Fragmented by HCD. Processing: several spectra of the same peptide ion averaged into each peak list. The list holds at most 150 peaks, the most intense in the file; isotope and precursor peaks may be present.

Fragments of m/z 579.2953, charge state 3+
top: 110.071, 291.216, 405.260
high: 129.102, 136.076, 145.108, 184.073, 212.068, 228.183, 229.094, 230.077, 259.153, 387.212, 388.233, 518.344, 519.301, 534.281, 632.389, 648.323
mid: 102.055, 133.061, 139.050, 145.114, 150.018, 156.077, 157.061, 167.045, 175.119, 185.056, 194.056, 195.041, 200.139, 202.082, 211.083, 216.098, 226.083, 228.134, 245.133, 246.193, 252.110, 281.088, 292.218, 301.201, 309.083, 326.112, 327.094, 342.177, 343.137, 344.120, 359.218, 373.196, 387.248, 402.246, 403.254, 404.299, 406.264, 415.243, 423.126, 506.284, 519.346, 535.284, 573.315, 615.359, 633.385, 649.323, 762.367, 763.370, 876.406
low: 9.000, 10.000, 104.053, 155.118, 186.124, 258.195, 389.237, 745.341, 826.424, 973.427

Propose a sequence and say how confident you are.
[iTRAQ4plex]-NQFNNNNNNLNK[iTRAQ4plex], probability 99%

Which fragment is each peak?
y1 +K[iTRAQ4plex] 291.216
y2 +N 405.260
y3 +L 518.344
y4 +N 632.389
b1 +[iTRAQ4plex]-N 259.153
b2 +Q 387.212
b3 +F 534.281
b4 +N 648.323
b5 +N 762.367
b6 +N 876.406
y2-H2O 387.248
y2-NH3 388.233
y4-NH3 615.359
b5-NH3 745.341
b7-NH3 973.427
a2 359.218
a3 506.284
int. NNL 342.177
int. NNN 343.137
tag ion 145.108
y1 iso1 292.218
y2-NH3 iso1 389.237
y2 iso1 406.264
y3 iso1 519.346
b3 iso1 535.284
y4 iso1 633.385
b4 iso1 649.323
b5 iso1 763.370